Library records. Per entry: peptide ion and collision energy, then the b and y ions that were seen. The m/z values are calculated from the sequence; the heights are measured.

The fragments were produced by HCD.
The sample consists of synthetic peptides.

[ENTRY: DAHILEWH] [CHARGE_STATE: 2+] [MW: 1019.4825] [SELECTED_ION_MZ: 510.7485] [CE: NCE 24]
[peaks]
• (156.077,56) = y1
• (187.071,1) = b2
• (324.130,53) = b3
• (342.156,32) = y2
• (417.716,100) = y6^2+
• (437.214,27) = b4
• (453.235,21) = y7^2+
• (471.199,11) = y3
• (550.298,11) = b5
• (584.283,36) = y4
• (679.341,32) = b6
• (697.367,36) = y5
• (834.426,4) = y6
• (865.420,12) = b7
END

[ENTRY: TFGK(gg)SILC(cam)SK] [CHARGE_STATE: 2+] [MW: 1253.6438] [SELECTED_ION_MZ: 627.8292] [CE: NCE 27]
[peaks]
• (147.113,8) = y1
• (234.145,14) = y2
• (249.123,24) = b2
• (306.145,6) = b3
• (394.175,30) = y3
• (475.260,11) = y7^2+
• (503.771,50) = y8^2+
• (507.260,25) = y4
• (548.283,16) = b4
• (577.305,25) = y9^2+
• (620.344,10) = y5
• (635.315,3) = b5
• (707.376,63) = y6
• (748.399,6) = b6
• (861.483,7) = b7
• (949.514,15) = y7
• (1006.535,100) = y8
• (1021.514,4) = b8
• (1108.546,2) = b9
• (1153.603,2) = y9
END

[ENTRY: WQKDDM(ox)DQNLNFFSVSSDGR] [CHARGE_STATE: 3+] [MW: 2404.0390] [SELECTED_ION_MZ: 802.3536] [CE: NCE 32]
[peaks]
• (175.119,5) = y1
• (232.140,46) = y2
• (315.145,16) = b2
• (347.167,4) = y3
• (434.199,12) = y4
• (468.182,5) = b7^2+
• (521.231,58) = y5
• (532.211,4) = b8^2+
• (558.267,1) = b4
• (589.233,13) = b9^2+
• (620.300,30) = y6
• (645.775,10) = b10^2+
• (673.294,5) = b5
• (702.796,6) = b11^2+
• (707.332,100) = y7
• (776.330,10) = b12^2+
• (793.366,1) = y14^2+
• (820.329,4) = b6
• (854.400,85) = y8
• (935.356,7) = b7
• (1001.469,42) = y9
• (1045.958,1) = y18^2+
• (1063.415,4) = b8
• (1115.512,47) = y10
• (1177.458,5) = b9
• (1228.596,7) = y11
• (1342.639,3) = y12
• (1404.585,2) = b11
END

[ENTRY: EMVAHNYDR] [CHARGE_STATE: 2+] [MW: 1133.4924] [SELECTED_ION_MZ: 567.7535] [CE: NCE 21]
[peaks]
• (175.119,2) = y1
• (437.712,3) = y7^2+
• (567.252,30) = y4
• (568.255,100) = b5
• (704.311,2) = y5
• (775.348,3) = y6
END

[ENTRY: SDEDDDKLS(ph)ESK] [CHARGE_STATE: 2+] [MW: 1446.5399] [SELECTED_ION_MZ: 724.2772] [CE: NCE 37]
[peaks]
• (147.113,40) = y1
• (203.066,100) = b2
• (234.145,97) = y2
• (332.109,23) = b3
• (447.136,9) = b4
• (562.163,9) = b5
• (643.270,14) = y5
• (918.369,23) = b8
• (1001.419,14) = y8
• (1116.446,19) = y9
END

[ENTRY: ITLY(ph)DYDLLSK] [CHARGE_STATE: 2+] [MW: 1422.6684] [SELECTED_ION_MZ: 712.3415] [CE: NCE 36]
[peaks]
• (147.113,27) = y1
• (215.139,67) = b2
• (234.145,90) = y2
• (347.229,55) = y3
• (460.313,60) = y4
• (571.253,4) = b4
• (575.340,31) = y5
• (605.276,31) = y9^2+
• (655.799,5) = y10^2+
• (686.280,5) = b5
• (738.403,36) = y6
• (853.430,46) = y7
• (964.370,12) = b7
• (1096.460,100) = y8
• (1209.544,32) = y9
• (1310.592,13) = y10
END

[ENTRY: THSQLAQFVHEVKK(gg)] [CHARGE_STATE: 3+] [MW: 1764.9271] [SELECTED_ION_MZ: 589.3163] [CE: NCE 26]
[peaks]
• (239.114,50) = b2
• (261.156,10) = y1
• (319.666,2) = b6^2+
• (326.146,6) = b3
• (377.714,16) = y5^2+
• (383.696,3) = b7^2+
• (389.251,6) = y2
• (427.248,3) = y6^2+
• (454.204,2) = b4
• (457.230,3) = b8^2+
• (488.319,6) = y3
• (500.782,3) = y7^2+
• (506.764,1) = b9^2+
• (564.812,3) = y8^2+
• (567.289,5) = b5
• (575.294,7) = b10^2+
• (600.330,8) = y9^2+
• (617.362,8) = y4
• (638.326,5) = b6
• (639.815,6) = b11^2+
• (656.872,10) = y10^2+
• (689.349,3) = b12^2+
• (720.902,13) = y11^2+
• (753.397,3) = b13^2+
• (754.421,26) = y5
• (764.418,100) = y12^2+
• (766.384,9) = b7
• (853.489,6) = y6
• (913.453,7) = b8
• (1000.557,5) = y7
• (1012.521,5) = b9
• (1128.616,2) = y8
• (1199.653,3) = y9
END

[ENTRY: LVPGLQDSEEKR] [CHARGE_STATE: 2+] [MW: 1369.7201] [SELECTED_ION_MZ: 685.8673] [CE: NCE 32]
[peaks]
• (175.119,4) = y1
• (213.160,3) = b2
• (303.214,5) = y2
• (432.257,1) = y3
• (502.754,3) = y8^2+
• (531.265,4) = y9^2+
• (579.791,100) = y10^2+
• (629.325,2) = y11^2+
• (648.331,6) = y5
• (763.358,6) = y6
• (891.417,6) = y7
• (1004.501,2) = y8
• (1061.522,4) = y9
• (1158.575,13) = y10
END

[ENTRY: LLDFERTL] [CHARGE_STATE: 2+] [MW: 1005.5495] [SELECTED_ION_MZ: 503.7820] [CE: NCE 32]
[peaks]
• (132.102,6) = y1
• (227.175,9) = b2
• (342.202,3) = b3
• (389.251,4) = y3
• (518.293,8) = y4
• (665.362,29) = y5
• (780.389,100) = y6
• (875.462,3) = b7
• (893.473,25) = y7
END

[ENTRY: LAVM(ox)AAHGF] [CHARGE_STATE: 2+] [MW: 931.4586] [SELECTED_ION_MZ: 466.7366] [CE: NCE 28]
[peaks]
• (166.086,10) = y1
• (185.128,100) = b2
• (223.108,9) = y2
• (284.197,16) = b3
• (325.142,3) = y6^2+
• (355.686,2) = b7^2+
• (360.167,23) = y3
• (374.676,36) = y7^2+
• (410.195,5) = y8^2+
• (431.204,9) = y4
• (502.241,28) = y5
• (649.276,38) = y6
• (710.365,2) = b7
• (748.345,27) = y7
• (819.382,12) = y8
END

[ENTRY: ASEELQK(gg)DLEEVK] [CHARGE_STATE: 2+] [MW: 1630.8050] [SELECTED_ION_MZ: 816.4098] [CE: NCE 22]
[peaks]
• (147.113,16) = y1
• (246.181,5) = y2
• (288.119,2) = b3
• (375.224,4) = y3
• (417.162,6) = b4
• (504.266,4) = y4
• (530.246,9) = b5
• (608.333,2) = y9^2+
• (617.350,3) = y5
• (672.854,23) = y10^2+
• (693.823,2) = b11^2+
• (732.377,8) = y6
• (737.375,6) = y11^2+
• (743.357,10) = b12^2+
• (780.891,5) = y12^2+
• (900.442,4) = b7
• (974.515,100) = y7
• (1015.469,3) = b8
• (1102.574,9) = y8
• (1128.553,3) = b9
• (1215.658,5) = y9
• (1257.596,4) = b10
• (1344.701,3) = y10
• (1386.638,4) = b11
END

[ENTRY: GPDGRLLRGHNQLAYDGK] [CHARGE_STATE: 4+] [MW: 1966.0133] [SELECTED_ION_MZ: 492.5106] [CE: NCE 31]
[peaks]
• (147.113,35) = y1
• (155.081,5) = b2
• (204.134,71) = y2
• (241.616,3) = y4^2+
• (270.108,4) = b3
• (319.161,29) = y3
• (353.865,2) = b10^3+
• (391.879,23) = b11^3+
• (433.254,3) = b8^2+
• (434.566,100) = b12^3+
• (461.764,5) = b9^2+
• (472.260,16) = b13^3+
• (482.225,42) = y4
• (483.231,10) = b5
• (495.939,10) = b14^3+
• (530.294,59) = b10^2+
• (553.262,75) = y5
• (566.645,6) = y15^3+
• (587.315,64) = b11^2+
• (588.636,11) = b16^3+
• (604.987,13) = y16^3+
• (607.643,3) = b17^3+
• (637.338,20) = y17^3+
• (651.345,75) = b12^2+
• (666.346,33) = y6
• (707.887,13) = b13^2+
• (743.405,19) = b14^2+
• (824.937,4) = b15^2+
END